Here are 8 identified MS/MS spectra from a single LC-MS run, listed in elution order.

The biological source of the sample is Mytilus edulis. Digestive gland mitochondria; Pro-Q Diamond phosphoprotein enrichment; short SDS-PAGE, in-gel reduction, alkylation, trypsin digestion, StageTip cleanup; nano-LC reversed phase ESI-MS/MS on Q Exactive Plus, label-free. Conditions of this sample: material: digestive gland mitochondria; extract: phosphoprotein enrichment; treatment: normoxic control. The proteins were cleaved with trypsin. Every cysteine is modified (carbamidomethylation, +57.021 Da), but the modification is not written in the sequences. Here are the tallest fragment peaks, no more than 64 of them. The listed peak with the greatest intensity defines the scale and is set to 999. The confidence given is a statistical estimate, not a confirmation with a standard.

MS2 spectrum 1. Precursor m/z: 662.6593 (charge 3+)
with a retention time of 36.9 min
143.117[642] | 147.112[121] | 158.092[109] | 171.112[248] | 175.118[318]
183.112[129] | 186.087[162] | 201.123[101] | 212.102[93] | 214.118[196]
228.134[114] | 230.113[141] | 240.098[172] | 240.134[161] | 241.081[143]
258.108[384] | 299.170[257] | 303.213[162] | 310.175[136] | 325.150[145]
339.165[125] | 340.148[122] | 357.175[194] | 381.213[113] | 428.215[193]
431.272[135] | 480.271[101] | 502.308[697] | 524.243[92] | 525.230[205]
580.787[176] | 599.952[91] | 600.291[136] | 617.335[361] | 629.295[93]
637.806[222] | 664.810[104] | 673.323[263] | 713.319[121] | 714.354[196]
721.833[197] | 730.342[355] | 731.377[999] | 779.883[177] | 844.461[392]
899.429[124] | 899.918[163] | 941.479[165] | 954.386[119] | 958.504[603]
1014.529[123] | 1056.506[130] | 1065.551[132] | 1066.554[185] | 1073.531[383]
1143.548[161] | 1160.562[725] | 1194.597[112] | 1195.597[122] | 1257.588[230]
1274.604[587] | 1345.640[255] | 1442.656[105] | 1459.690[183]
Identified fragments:
731.377 y6
1160.562 y10
502.308 y4
143.117 a2
958.504 y8
1274.604 y11
844.461 y7
258.108 internal QE
1073.531 y9
617.335 y5
730.342 y13^2
175.118 y1
673.323 y12^2
299.170 b3
1345.640 y12
171.112 b2
1257.588 y11-NH3
637.806 y11^2
721.833 y13-NH3^2
214.118 internal VN
714.354 y6-NH3
357.175 internal VQE
428.215 b4
1459.690 y13
779.883 y14^2
580.787 y10^2
240.098 internal QE-H2O
941.479 y8-NH3
899.918 y16-NH3^2
303.213 y2
186.087 internal NA
230.113 internal QE-CO
431.272 y3
1056.506 y9-NH3
339.165 internal VQE-H2O
899.429 y16-H2O^2
228.134 internal VQ
158.092 y1-NH3
1442.656 y13-NH3
664.810 y12-NH3^2
629.295 y11-NH3^2
Candidate sequences: {"AVQEVNANSDNLNDAQKR": 0.99}
Mods: none | Calculated monoisotopic mass: 1984.9562 Da

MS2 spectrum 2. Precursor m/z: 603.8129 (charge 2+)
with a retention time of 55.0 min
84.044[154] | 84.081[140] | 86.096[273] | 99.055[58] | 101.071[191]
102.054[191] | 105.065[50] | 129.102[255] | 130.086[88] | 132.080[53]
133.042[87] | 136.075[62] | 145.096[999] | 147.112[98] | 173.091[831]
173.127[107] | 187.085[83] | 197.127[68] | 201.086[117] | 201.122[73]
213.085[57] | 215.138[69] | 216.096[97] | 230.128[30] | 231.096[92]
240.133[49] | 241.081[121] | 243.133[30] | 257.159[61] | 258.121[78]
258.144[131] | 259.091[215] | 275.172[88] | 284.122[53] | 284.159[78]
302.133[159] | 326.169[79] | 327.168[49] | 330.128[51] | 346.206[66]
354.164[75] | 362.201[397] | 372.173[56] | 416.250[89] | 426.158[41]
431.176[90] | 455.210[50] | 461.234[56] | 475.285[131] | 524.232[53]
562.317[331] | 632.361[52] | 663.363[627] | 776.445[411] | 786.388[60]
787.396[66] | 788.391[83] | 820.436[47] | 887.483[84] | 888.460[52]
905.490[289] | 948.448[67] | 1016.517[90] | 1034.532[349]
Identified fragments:
145.096 a2
173.091 b2
663.363 y6
776.445 y7
362.201 y3
1034.532 y9
562.317 y5
905.490 y8
86.096 immonium L/I
129.102 y1-H2O
259.091 internal EE
102.054 immonium E
101.071 immonium Q
302.133 b3
84.044 immonium E-H2O
84.081 immonium K-NH3
475.285 y4
258.144 y2-NH3
241.081 internal EE-H2O
201.086 internal AE
173.127 internal SL-CO
147.112 y1
216.096 internal SQ
231.096 internal EE-CO
1016.517 y9-H2O
431.176 b4
130.086 y1-NH3
275.172 y2
887.483 y8-H2O
354.164 internal EEL-H2O
201.122 internal SL
215.138 internal LT
197.127 internal LT-H2O
257.159 y2-H2O
372.173 internal EEL
284.122 b3-H2O
888.460 y8-NH3
330.128 internal AEE
243.133 internal EL
Candidate sequences: {"TAEELTSLSQK": 0.99}
Mods: none | Calculated monoisotopic mass: 1205.6139 Da

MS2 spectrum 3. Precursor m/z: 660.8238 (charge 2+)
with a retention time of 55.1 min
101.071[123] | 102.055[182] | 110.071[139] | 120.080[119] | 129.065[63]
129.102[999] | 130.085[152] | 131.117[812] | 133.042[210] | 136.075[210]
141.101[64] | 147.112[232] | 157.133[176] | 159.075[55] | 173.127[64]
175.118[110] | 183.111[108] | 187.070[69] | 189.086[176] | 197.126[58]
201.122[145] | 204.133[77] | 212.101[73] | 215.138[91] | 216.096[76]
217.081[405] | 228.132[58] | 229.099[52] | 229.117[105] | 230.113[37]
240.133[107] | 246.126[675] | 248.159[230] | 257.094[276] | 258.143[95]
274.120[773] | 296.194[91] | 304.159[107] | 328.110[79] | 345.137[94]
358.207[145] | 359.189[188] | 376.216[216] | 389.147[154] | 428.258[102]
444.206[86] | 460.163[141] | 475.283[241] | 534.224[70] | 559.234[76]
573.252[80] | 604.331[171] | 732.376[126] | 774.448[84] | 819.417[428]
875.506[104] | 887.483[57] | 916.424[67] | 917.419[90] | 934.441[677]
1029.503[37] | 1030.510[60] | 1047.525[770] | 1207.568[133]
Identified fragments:
129.102 y1-H2O
274.120 b2
1047.525 y9
934.441 y8
246.126 a2
819.417 y7
475.283 y4
147.112 y1
248.159 y2
376.216 y3
133.042 immonium C(cam)
359.189 y3-NH3
102.055 immonium E
604.331 y5
389.147 internal CLD
130.085 y1-NH3
358.207 y3-H2O
201.122 internal LD-CO
460.163 internal DSQE
732.376 y6
101.071 immonium Q
229.117 internal LD
345.137 internal SQE
917.419 y8-NH3
444.206 internal LDSQ
216.096 internal SQ
212.101 internal QT-H2O
916.424 y8-H2O
228.132 internal VQ
1029.503 y9-H2O
230.113 internal QT
Candidate sequences: {"LCLDSQEVQTK": 0.99}
Mods: only the fixed ones | Calculated monoisotopic mass: 1319.6391 Da

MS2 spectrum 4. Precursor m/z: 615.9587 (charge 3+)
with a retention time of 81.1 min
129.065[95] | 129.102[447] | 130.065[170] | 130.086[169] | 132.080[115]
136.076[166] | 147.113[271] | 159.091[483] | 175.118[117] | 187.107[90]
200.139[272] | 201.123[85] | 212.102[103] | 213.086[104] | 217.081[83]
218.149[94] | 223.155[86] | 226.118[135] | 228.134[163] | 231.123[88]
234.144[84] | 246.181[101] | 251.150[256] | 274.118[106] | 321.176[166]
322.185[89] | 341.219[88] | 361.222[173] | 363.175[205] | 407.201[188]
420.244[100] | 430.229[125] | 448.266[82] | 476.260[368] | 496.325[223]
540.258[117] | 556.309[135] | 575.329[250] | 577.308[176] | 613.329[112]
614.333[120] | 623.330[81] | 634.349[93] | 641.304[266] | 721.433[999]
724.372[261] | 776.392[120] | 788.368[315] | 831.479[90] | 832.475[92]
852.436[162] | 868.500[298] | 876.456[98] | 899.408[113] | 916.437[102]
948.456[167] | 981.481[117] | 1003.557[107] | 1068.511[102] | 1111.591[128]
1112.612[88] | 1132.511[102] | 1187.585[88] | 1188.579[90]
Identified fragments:
721.433 y6
159.091 immonium W
129.102 y1-H2O
476.260 internal PQHL
868.500 y7
147.113 y1
575.329 internal PQHLV
496.325 y4
363.175 internal PQH
361.222 y6^2
130.086 y1-NH3
556.309 y9^2
1111.591 y9
246.181 y2
Candidate sequences: {"GTM(+15.99)GNEEGWFPQHLVK": 0.90}
Mods: oxidation on M3 | Calculated monoisotopic mass: 1844.8516 Da

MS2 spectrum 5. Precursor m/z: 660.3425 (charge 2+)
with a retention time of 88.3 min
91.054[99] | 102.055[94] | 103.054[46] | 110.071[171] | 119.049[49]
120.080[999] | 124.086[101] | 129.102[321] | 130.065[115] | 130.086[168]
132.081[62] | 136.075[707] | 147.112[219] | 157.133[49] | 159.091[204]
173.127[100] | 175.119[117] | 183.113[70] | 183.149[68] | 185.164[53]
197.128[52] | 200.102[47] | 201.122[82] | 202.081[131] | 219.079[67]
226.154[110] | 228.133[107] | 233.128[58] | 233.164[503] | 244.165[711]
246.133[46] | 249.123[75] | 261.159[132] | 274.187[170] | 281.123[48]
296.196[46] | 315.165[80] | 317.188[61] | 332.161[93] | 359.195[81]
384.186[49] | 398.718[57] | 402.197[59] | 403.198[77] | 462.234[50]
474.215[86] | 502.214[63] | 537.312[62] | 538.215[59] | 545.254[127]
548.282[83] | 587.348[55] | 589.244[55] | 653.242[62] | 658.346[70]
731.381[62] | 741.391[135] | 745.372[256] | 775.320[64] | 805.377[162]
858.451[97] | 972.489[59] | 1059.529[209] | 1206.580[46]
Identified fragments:
120.080 immonium F
244.165 y2
233.164 a2
129.102 y1-H2O
745.372 y7
147.112 y1
1059.529 y10
130.086 y1-NH3
261.159 b2
202.081 internal SN
545.254 y5
226.154 y2-H2O
228.133 internal NL
173.127 internal LS-CO
858.451 y8
474.215 y4
201.122 internal LS
359.195 y3
315.165 internal SNL
658.346 y6
183.113 internal LS-H2O
402.197 internal SNLS
972.489 y9
462.234 b4
1206.580 y11
Candidate sequences: {"LFSNLSLADDPK": 0.99}
Mods: none | Calculated monoisotopic mass: 1318.6769 Da

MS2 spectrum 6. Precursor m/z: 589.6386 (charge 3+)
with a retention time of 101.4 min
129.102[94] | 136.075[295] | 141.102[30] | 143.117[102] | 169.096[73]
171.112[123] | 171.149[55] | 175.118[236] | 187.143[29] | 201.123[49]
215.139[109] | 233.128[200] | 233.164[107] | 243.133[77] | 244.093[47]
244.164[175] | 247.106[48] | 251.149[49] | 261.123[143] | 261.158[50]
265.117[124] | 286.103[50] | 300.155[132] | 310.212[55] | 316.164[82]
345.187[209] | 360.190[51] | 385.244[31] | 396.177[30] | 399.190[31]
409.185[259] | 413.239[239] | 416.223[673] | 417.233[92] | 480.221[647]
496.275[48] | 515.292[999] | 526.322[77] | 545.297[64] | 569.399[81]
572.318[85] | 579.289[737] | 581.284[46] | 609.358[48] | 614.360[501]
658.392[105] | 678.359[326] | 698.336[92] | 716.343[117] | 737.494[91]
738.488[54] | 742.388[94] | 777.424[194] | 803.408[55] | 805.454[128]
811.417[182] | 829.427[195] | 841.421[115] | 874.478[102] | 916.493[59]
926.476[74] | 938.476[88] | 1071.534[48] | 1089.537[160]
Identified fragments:
515.292 y5-CH4SO
579.289 y5
416.223 y4-CH4SO
480.221 y4
614.360 y6-CH4SO
678.359 y6
136.075 immonium Y
409.185 y3
413.239 b4
175.118 y1
345.187 y3-CH4SO
233.128 internal PY-CO
829.427 b8
777.424 y7-CH4SO
811.417 b8-H2O
1089.537 b10
261.123 internal PY
300.155 internal GIE
171.112 b2
841.421 y7
215.139 internal IT
874.478 y8-CH4SO
143.117 a2
742.388 b7
938.476 y8
243.133 internal IE
526.322 b5
926.476 b9
360.190 internal PYV
609.358 b6-H2O
1071.534 b10-H2O
385.244 a4
187.143 internal IT-CO
Candidate sequences: {"IGIEITDSPYVVASM(+15.99)R": 0.98}
Mods: oxidation on M15 | Calculated monoisotopic mass: 1765.8920 Da

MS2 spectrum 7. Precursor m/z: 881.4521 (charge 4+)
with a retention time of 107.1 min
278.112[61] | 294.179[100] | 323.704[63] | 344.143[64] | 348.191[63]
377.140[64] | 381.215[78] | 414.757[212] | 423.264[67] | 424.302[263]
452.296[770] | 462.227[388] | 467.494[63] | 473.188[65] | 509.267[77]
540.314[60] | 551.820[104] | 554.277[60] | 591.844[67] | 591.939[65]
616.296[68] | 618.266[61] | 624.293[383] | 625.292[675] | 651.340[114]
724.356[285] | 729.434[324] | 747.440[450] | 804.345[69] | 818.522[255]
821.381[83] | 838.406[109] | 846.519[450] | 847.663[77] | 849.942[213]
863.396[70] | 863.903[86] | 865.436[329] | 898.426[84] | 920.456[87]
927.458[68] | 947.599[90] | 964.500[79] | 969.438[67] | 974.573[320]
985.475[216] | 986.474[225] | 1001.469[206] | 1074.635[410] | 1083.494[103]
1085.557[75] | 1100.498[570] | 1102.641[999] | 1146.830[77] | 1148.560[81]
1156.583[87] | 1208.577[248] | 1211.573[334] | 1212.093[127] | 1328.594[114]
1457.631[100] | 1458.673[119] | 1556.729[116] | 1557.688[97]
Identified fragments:
1102.641 b10
452.296 b4
625.292 y5
1100.498 y9
747.440 b7
846.519 b8
1074.635 a10
462.227 y4
624.293 internal PPVSQD
729.434 b7-H2O
974.573 b9
724.356 y6
424.302 a4
818.522 a8
986.474 y8 M+1
985.475 y8
414.757 b8-H2O^2
1556.729 y13
1328.594 y11
651.340 internal PPTVQQ
838.406 y7
551.820 b10^2
1083.494 y9-NH3
1457.631 y12
294.179 internal VPP
821.381 y7-NH3
381.215 internal PPVS
509.267 internal PPVSQ
591.844 b11-NH3^2
473.188 internal EDID
344.143 internal VED
323.704 b6^2
348.191 y3
278.112 internal YN
Candidate sequences: {"RPVVPPTVQQPPVSQDLQVEDIDFNVYNNSK": 0.99}
Mods: none | Calculated monoisotopic mass: 3521.7791 Da

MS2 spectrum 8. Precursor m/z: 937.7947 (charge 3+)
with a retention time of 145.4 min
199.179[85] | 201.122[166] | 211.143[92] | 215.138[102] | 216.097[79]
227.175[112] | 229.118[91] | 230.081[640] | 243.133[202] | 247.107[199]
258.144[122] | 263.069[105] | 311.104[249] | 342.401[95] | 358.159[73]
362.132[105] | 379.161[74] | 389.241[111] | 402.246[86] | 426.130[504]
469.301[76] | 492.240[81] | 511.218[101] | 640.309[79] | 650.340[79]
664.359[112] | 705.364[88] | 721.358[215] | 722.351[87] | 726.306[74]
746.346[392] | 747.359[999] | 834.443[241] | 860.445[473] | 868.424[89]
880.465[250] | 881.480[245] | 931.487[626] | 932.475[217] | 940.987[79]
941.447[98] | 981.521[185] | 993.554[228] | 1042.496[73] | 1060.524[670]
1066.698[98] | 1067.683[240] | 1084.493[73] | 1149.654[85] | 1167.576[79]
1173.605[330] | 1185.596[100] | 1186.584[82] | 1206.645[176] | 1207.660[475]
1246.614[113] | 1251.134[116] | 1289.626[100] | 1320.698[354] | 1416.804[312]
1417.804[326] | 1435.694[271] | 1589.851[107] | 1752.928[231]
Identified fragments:
747.359 y6
1060.524 y9
931.487 y8
860.445 y7
746.346 b12^2
1320.698 y11
1173.605 y10
1435.694 y12
981.521 b8
868.424 b7
705.364 b6
402.246 y3
640.309 internal PEHYL
1042.496 y9-H2O
Candidate sequences: {"NVKPEHYLYTMDFLEAISEELNR": 0.99}
Mods: none | Calculated monoisotopic mass: 2810.3585 Da